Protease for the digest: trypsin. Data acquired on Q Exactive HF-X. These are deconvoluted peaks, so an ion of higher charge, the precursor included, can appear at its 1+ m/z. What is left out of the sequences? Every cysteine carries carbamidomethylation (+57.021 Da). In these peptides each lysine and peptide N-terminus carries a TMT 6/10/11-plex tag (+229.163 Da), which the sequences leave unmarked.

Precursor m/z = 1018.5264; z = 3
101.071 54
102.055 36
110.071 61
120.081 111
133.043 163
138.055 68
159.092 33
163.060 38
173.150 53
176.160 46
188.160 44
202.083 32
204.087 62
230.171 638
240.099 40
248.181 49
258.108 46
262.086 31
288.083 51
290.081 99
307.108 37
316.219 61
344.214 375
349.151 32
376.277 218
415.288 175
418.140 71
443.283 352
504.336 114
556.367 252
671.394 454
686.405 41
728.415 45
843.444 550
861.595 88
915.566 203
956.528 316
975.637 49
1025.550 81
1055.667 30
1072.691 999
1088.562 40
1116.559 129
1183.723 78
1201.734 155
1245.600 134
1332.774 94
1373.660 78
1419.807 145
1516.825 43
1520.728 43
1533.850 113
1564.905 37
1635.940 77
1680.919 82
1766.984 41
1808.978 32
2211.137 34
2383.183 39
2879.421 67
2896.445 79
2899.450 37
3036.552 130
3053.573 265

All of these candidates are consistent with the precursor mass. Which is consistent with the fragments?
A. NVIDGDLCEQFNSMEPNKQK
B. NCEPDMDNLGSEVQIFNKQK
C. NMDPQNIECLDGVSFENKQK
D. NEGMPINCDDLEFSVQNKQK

NVIDGDLCEQFNSMEPNKQK, labeled A. Count of matched b and y ions: 24 for A, 5 for B, 5 for C and 5 for D.

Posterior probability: 99%
What each peak is: y5+ (1072.691), intact tag (230.171), b6+ (843.444), b4+ (671.394), b1+ (344.214), b2+ (443.283), b7+ (956.528), prec+ (3053.573), b3+ (556.367), y1+ (376.277), a2+ (415.288), immonium C(cam) (133.043), y6+ (1201.734), y8+ (1419.807), b9+ (1245.600), b8+ (1116.559), y2+ (504.336), y9+ (1533.850), immonium F (120.081), int. CE (290.081), y7+ (1332.774), y3+ (861.595), y10+ (1680.919), y6-H2O+ (1183.723), b10+ (1373.660), int. CEQ (418.140), a1+ (316.219), immonium Q (101.071), int. DGD (288.083), y4+ (975.637), int. EQ (258.108), b5+ (728.415), b11+ (1520.728), y9-NH3+ (1516.825), int. EQ-H2O (240.099), a8+ (1088.562), y16+ (2383.183), immonium E (102.055), y14+ (2211.137), y11+ (1808.978), int. NS (202.083), int. FNS (349.151), int. CE-CO (262.086), y5-NH3+ (1055.667)